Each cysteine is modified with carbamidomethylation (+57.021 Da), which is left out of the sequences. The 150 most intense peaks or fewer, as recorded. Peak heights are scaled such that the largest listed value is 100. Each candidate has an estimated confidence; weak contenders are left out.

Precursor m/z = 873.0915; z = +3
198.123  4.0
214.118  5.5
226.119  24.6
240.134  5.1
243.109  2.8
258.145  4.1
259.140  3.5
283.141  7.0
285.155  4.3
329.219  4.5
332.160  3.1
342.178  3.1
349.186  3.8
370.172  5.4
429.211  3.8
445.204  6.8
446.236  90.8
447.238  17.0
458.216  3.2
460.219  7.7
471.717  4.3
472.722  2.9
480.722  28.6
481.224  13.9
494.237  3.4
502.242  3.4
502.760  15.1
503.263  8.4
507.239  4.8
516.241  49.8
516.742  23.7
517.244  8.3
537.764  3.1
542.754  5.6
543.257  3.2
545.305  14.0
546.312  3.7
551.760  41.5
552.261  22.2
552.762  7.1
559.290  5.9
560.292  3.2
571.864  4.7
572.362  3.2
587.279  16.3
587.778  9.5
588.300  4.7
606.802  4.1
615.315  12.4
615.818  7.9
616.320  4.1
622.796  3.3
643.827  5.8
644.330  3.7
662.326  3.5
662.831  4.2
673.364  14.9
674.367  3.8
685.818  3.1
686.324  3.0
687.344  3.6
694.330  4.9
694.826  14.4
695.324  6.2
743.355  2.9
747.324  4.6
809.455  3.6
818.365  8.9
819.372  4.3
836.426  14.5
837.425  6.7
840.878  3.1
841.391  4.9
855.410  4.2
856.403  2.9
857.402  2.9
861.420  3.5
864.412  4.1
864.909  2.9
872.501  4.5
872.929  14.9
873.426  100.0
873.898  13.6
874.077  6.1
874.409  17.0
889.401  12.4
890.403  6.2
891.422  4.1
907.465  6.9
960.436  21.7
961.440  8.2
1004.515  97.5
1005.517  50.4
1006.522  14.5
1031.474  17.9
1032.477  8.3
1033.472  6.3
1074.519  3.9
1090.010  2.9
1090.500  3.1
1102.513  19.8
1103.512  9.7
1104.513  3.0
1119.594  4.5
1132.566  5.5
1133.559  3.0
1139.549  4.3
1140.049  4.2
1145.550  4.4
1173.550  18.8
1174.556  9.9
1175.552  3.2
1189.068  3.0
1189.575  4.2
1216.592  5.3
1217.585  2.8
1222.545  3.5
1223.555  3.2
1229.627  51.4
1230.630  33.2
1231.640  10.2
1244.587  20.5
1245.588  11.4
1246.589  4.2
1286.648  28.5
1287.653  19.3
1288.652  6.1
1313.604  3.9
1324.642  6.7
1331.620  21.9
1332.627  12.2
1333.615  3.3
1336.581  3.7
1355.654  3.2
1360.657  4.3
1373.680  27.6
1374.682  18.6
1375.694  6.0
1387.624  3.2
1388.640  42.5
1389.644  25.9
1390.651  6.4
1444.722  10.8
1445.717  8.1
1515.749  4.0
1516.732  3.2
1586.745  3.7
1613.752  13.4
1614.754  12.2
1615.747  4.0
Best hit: SSTDREAAAAAAAASGPQPAYQVPSSR
Match confidence: 99%
PTMs: none; Formula: C108H173N35O41; Monoisotopic mass: 2616.2528 Da; Intensity explained: 81%; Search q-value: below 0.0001; Taxon: Ectocarpus siliculosus
Matched peaks:
1004.515  y9
446.236  y4
1229.627  y11
1005.517  y9 13C
516.241  b11 2+
1388.640  b16
551.760  b12 2+
1230.630  y11 13C
480.722  b10 2+
1286.648  y12
1373.680  y13
1389.644  b16 13C
226.119  internal-PQ
516.742  b11 2+ 13C
552.261  b12 2+ 13C
1331.620  b15
960.436  b10
1244.587  b14
1102.513  b12
1287.653  y12 13C
1173.550  b13
1374.682  y13 13C
1031.474  b11
447.238  y4 13C
587.279  b13 2+
502.760  y9 2+
673.364  y6
1006.522  y9 13C2
836.426  y7
694.826  b16 2+
545.305  y5
481.224  b10 2+ 13C
1613.752  b18
615.315  y11 2+
889.401  b9
1332.627  b15 13C
1614.754  b18 13C
1245.588  b14 13C
1444.722  y14
1231.640  y11 13C2
1174.556  b13 13C
1103.512  b12 13C
587.778  b13 2+ 13C
818.365  b8
503.263  y9 2+ 13C
1032.477  b11 13C
517.244  b11 2+ 13C2
961.440  b10 13C
1445.717  y14 13C
615.818  y11 2+ 13C
460.219  internal-QPAY
552.762  b12 2+ 13C2
283.141  internal-GPQ
907.465  y8
445.204  b9 2+
837.425  y7 13C
1390.651  b16 13C2
1033.472  b11 13C2
695.324  b16 2+ 13C
890.403  b9 13C
1288.652  y12 13C2
1375.694  y13 13C2
559.290  internal-PAYQV
643.827  y12 2+
542.754  b12-H2O 2+
214.118  internal-AAA
1132.566  y10
370.172  internal-SGPQ
1216.592  a14
507.239  b11-H2O 2+
747.324  b7
1145.550  a13
819.372  b8 13C
285.155  internal-AAAA
471.717  b10-H2O 2+
1246.589  b14 13C2
891.422  b20 2+
606.802  y11-NH3 2+
616.320  y11 2+ 13C2
1515.749  y15
198.123  internal-PQ-CO
1615.747  b18 13C2
1313.604  b15-H2O
1074.519  a12
674.367  y6 13C
349.186  y3
429.211  y4-NH3
546.312  y5 13C
644.330  y12 2+ 13C
687.344  y13 2+
622.796  b14 2+
1175.552  b13 13C2
543.257  b12-H2O 2+ 13C
560.292  internal-PAYQV 13C
685.818  b16-H2O 2+
332.160  y3-NH3
1104.513  b12 13C2
686.324  b16-H2O 2+ 13C
743.355  b17 2+
1217.585  a14 13C

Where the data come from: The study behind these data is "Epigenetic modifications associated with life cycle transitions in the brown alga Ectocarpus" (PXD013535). The sample was obtained from Ectocarpus siliculosus. Conditions of this sample: strain: Ec32; material: histones from isolated nuclei; extract: acid-extracted histones, SDS-PAGE gel band, protease digest. Protease for the digest: trypsin. Instrument: Q Exactive HF-X (fragmentation by HCD).